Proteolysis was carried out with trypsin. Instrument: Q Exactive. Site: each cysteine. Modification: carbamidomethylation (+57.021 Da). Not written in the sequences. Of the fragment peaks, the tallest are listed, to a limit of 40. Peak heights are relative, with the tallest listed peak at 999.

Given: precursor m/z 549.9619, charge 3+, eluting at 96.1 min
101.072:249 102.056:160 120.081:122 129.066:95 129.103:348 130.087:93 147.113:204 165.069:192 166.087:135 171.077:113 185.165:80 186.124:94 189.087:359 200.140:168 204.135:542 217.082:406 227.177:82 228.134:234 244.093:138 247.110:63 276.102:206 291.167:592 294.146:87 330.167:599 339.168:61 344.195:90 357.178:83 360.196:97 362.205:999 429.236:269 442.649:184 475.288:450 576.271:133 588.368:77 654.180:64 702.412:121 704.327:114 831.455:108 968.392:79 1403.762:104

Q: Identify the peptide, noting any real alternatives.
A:
1. TDLVM[Oxidation]QIENLIASGK	99%

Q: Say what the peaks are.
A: imm. Q at 101.072 | imm. E at 102.056 | y1-H2O at 129.103 | y1-NH3 at 130.087 | y1 at 147.113 | y2-H2O at 186.124 | a2 at 189.087 | int(NL-CO) at 200.140 | y2 at 204.135 | b2 at 217.082 | int(LI) at 227.177 | int(NL) at 228.134 | int(EN) at 244.093 | int(VM[Oxidation]) at 247.110 | int(M[Oxidation]Q) at 276.102 | y3 at 291.167 | b3 at 330.167 | int(IEN-H2O) at 339.168 | y4-H2O at 344.195 | int(IEN) at 357.178 | int(LVM[Oxidation]) at 360.196 | y4 at 362.205 | b4 at 429.236 | y5 at 475.288 | b5 at 576.271 | y6 at 588.368 | y7 at 702.412 | b6 at 704.327 | y8 at 831.455

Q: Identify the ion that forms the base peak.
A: At m/z 362.205: y4, corresponding to the last 4 residues (ASGK), charge 1+.

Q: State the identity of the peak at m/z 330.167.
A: The peak at m/z 330.167 is b3: the first 3 residues (TDL), charge 1+.

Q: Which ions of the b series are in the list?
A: b2, b3, b4, b5 and b6.

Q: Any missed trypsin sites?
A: There are none.